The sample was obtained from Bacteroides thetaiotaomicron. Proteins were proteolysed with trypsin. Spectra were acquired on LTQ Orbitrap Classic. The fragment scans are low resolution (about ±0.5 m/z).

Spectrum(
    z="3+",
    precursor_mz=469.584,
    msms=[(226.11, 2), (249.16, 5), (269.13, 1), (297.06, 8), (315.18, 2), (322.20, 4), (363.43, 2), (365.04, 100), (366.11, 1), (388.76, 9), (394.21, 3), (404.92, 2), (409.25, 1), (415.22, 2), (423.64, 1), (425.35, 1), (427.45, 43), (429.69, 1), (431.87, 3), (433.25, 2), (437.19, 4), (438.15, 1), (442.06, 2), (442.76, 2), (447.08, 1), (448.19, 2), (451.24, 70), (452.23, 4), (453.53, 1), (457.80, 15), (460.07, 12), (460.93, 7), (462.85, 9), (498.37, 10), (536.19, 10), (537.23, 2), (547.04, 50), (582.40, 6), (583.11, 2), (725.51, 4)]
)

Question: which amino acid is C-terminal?
Lysine [K].

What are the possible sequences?
ENAPAAKPQQQPK
Match confidence: 99%

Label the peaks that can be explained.
365.04 -> y10(3+), 547.04 -> y10(2+), 427.45 -> y7(2+), 536.19 -> b6-H2O, 498.37 -> y9(2+), 462.85 -> y8(2+), 388.76 -> y11(3+), 297.06 -> b3-H2O, 725.51 -> y6, 394.21 -> b4-H2O, 537.23 -> b6-H2O+i

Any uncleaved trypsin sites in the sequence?
Missed cleavages: none.

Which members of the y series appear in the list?
y6, y7, y8, y9, y10 and y11.